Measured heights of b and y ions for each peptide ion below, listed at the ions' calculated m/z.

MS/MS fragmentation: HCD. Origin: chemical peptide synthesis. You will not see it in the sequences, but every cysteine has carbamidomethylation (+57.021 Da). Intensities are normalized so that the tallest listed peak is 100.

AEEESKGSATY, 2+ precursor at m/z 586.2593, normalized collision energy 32
182.0812		100 y1+
201.0870		87 b2+
283.1288		44 y2+
330.1296		21 b3+
626.3144		19 y6+
713.3464		36 y7+
842.3890		23 y8+
971.4316		61 y9+

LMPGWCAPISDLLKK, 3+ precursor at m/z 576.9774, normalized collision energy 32
147.1128		17 y1+
245.1318		19 b2+
275.2078		8 y2+
352.2211		3 y6++
388.2918		3 y3+
457.2895		8 y8++
501.3759		8 y4+
572.8234		5 y10++
616.4028		5 y5+
665.8630		8 y11++
694.3738		12 y12++
703.4349		26 y6+
742.9001		100 y13++
791.9097		4 b14++
816.5189		7 y7+
913.5717		33 y8+
984.6088		10 y9+
1144.6394		11 y10+

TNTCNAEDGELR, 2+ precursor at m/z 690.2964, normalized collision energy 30
175.1190		22 y1+
216.0979		88 b2+
288.2030		34 y2+
474.2671		51 y4+
589.2940		49 y5+
718.3366		78 y6+
789.3737		92 y7+
903.4166		100 y8+
1063.4473		77 y9+
1164.4950		78 y10+

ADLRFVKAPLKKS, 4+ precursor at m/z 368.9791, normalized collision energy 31
106.0499		12 y1+
187.0713		17 b2+
228.6319		2 b4++
234.1448		33 y2+
286.6920		100 y5++
322.2105		24 y6++
362.2398		34 y3+
386.2580		8 y7++
391.9204		3 y10+++
415.7478		68 b7++
429.6151		34 y11+++
435.7922		1 y8++
451.2664		7 b8++
456.2565		6 b4+
456.6223		2 b12+++
467.9574		44 y12+++
475.3239		19 y4+
499.7927		2 b9++
509.3264		1 y9++
572.3766		77 y5+
587.3770		1 y10++
643.4138		23 y6+
702.3933		5 b6+
771.5087		6 y7+
830.4883		16 b7+

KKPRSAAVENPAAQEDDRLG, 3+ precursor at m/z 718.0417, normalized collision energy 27
129.1022		25 b2++
257.1972		9 b2+
345.2245		9 y3+
370.2323		2 b7++
416.6934		4 y7++
419.7665		13 b8++
452.2120		4 y8++
460.2514		21 y4+
484.2878		23 b9++
536.2569		100 y10++
541.3093		94 b10++
575.2784		18 y5+
589.8356		33 b11++
593.2784		13 y11++
625.3542		82 b12++
660.8727		56 b13++
704.3210		38 y6+
724.9020		21 b14++
739.4573		4 b7+
789.4233		10 b15++
832.3795		52 y7+
838.5258		8 b8+
846.9368		9 b16++
903.4166		71 y8+
948.4639		36 y18++
967.5684		20 b9+
974.4537		19 y9+
1012.5114		7 y19++
1071.5065		42 y10+
1081.6113		46 b10+
1185.5494		6 y11+
1249.7012		2 b12+
1314.5920		2 y12+
1320.7383		2 b13+